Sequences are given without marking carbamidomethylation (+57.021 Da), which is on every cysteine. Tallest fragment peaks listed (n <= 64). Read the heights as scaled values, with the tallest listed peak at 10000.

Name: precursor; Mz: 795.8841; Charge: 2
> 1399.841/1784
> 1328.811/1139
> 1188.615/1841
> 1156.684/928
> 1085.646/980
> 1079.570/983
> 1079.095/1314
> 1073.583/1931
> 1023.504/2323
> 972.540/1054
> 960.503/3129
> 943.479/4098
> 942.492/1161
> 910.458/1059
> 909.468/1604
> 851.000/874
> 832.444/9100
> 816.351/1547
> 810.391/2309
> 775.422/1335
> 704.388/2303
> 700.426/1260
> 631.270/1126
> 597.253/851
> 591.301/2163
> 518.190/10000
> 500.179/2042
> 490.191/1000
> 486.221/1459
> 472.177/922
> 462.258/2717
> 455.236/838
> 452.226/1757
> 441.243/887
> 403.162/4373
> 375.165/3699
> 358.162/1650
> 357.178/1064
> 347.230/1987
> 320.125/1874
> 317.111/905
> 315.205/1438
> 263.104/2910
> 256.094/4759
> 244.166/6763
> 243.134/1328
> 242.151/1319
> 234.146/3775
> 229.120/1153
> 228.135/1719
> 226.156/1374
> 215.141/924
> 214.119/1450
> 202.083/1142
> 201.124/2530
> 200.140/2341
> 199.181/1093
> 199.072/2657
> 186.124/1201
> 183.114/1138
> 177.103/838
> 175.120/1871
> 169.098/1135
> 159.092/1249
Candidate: TN(-nh3)GFDLQGALEDISK
Estimated probability: 0.75
Observed mass: 1589.754 Da
Peak labels:
m/z 183.114: int(IS-H2O)
m/z 199.072: b2+
m/z 201.124: int(IS)
m/z 215.141: int(LE-CO)
m/z 229.120: int(DL)
m/z 234.146: y2+
m/z 242.151: int(LQ)
m/z 243.134: int(LE)
m/z 256.094: b3+
m/z 263.104: int(FD)
m/z 320.125: int(GFD)
m/z 347.230: y3+
m/z 357.178: int(DLQ)
m/z 358.162: int(LED)
m/z 375.165: a4+
m/z 403.162: b4+
m/z 462.258: y4+
m/z 490.191: a5+
m/z 500.179: b5-H2O+
m/z 518.190: b5+
m/z 591.301: y5+
m/z 631.270: b6+
m/z 704.388: y6+
m/z 775.422: y7+
m/z 816.351: b8+
m/z 832.444: y8+
m/z 942.492: y9-H2O+
m/z 943.479: y9-NH3+
m/z 960.503: y9+
m/z 1073.583: y10+
m/z 1188.615: y11+

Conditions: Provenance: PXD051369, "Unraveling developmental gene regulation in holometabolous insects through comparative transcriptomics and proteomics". Organism(s): Bombyx mori. Conditions of this sample: material: whole animal; time: pupa, day 3 post-pupation; stage: pupa. Digestion: trypsin. Acquisition: HCD on Orbitrap Exploris 480.